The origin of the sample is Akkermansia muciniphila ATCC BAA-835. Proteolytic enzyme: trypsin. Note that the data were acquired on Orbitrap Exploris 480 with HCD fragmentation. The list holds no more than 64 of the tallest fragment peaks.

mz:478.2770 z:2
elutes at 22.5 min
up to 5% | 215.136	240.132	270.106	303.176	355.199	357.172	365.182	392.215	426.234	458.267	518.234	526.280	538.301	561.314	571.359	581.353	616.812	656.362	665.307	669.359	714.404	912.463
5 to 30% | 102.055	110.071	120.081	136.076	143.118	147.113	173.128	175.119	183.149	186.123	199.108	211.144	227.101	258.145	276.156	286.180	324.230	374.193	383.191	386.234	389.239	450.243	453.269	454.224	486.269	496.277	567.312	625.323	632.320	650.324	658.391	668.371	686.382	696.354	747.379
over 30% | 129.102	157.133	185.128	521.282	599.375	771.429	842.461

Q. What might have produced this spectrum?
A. IAGDPLLEK
Match probability: 99%
Not ruled out: -

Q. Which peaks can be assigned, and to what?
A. y1 +K (147.113), y2 +E (276.156), y3 +L (389.239), y5 +PL (599.375), y6 +D (714.404), y7 +G (771.429), y8 +A (842.461), b2 +IA (185.128), b4 +GD (357.172), b5 +P (454.224), b6 +L (567.312), y1-18 (129.102), y2-18 (258.145), a2 (157.133), a5 (426.234), int PL-28 (183.149), int PL (211.144), int GDP (270.106), int PLL (324.230), int GDPL (383.191), int PLLE (453.269), Imm-E (102.055)
Likely interfering peptide: SIREISPEAFQR (3+), giving y1 (175.119), y2 (303.176), y3 (450.243), b4 (486.269), y4 (521.282), y5 (650.324), b6 (686.382), y6 (747.379)